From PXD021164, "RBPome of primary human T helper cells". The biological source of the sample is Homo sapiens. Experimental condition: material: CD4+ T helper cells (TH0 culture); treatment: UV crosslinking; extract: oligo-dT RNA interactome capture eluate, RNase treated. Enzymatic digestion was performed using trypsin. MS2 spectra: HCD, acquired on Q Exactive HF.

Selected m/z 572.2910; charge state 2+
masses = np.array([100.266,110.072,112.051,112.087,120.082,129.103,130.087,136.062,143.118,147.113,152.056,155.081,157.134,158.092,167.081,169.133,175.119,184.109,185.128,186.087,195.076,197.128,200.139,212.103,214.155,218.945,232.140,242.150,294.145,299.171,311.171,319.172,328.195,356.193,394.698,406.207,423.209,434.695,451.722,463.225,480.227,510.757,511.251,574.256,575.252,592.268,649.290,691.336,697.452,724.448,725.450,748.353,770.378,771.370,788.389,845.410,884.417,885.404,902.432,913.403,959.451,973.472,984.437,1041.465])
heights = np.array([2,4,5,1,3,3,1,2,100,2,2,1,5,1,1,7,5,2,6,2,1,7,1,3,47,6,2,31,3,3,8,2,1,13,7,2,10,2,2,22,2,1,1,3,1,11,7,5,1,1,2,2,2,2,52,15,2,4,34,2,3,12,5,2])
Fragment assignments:
m/z 175.12: y1 +R
m/z 232.14: y2 +G
m/z 319.17: y3 +S
m/z 406.21: y4 +S
m/z 463.23: y5 +G
m/z 592.27: y6 +E
m/z 691.34: y7 +V
m/z 788.39: y8 +P
m/z 394.70: y8++
m/z 902.43: y9 +N
m/z 451.72: y9++
m/z 973.47: y10 +A
m/z 242.15: b2 +(+57.02)-IA
m/z 356.19: b3 +N
m/z 158.09: y1-NH3
m/z 574.26: y6-H2O
m/z 770.38: y8-H2O
m/z 771.37: y8-NH3
m/z 884.42: y9-H2O
m/z 885.40: y9-NH3
m/z 143.12: a1
m/z 214.16: a2
m/z 328.20: a3
m/z 169.13: internal PV-CO
m/z 184.11: internal NP-CO
m/z 186.09: internal AN
m/z 197.13: internal PV
m/z 212.10: internal NP
m/z 311.17: internal NPV
m/z 112.09: imm R-NH3
Proposed sequence: (+57.02)-IANPVEGSSGR
Est. probability: 75%